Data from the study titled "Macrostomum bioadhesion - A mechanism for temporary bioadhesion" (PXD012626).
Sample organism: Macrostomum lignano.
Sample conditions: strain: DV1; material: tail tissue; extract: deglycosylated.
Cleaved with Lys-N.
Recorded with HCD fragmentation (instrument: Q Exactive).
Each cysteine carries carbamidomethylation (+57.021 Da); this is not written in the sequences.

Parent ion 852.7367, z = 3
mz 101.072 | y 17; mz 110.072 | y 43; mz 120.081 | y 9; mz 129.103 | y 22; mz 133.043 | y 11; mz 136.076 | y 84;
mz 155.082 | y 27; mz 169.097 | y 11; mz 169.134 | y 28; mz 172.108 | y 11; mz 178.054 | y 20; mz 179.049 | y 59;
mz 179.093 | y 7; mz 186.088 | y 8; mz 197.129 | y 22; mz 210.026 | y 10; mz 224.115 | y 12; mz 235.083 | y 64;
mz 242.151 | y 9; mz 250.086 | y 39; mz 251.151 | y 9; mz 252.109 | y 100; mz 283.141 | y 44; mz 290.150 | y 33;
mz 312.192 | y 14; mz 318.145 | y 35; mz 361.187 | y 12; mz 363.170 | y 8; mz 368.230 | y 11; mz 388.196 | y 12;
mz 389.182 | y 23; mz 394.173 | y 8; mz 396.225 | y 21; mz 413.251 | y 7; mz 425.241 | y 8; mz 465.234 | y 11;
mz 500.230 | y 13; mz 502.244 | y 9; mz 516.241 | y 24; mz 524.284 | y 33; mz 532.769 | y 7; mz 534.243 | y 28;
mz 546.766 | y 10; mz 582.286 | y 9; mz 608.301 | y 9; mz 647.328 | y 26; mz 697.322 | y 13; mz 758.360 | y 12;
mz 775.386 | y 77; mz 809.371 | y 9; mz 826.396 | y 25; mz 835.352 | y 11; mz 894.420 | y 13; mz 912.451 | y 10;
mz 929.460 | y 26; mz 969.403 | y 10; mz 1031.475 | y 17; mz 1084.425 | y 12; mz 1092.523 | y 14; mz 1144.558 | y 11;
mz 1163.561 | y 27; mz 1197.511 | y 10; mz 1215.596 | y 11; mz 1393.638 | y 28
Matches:
* NHPGQIQPGYAPVLDCHTAHIAC (99%)
PTMs: only the fixed ones
Monoisotopic mass: 2555.1798 Da
Precursor error: +3.3 ppm
Matched intensity: 77%
Bonds covered: 15 of 22
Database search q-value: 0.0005
Matched peaks: 179.049 y1+ | 250.086 y2+ | 363.170 y3+ | 500.230 y4+ | 809.371 y7+ | 969.403 y8+ | 1084.425 y9+ | 1197.511 y10+ | 1393.638 y12+ | 697.322 y12++ | 252.109 b2+ | 534.243 b5+ | 647.328 b6+ | 775.386 b7+ | 388.196 b7++ | 929.460 b9+ | 465.234 b9++ | 1092.523 b10+ | 546.766 b10++ | 1163.561 b11+ | 582.286 b11++ | 235.083 b2-NH3+ | 758.360 b7-NH3+ | 224.115 a2+ | 155.082 internal PG | 169.097 internal AP | 169.134 internal PV-CO | 186.088 internal GQ | 197.129 internal PV | 242.151 internal QI | 251.151 internal HI | 283.141 internal PGQ | 318.145 internal PGY | 389.182 internal PGYA | 396.225 internal PGQI | 425.241 internal PVLD | 524.284 internal PGQIQ | 101.072 imm(Q) | 110.072 imm(H) | 133.043 imm(C(cam)) | 136.076 imm(Y)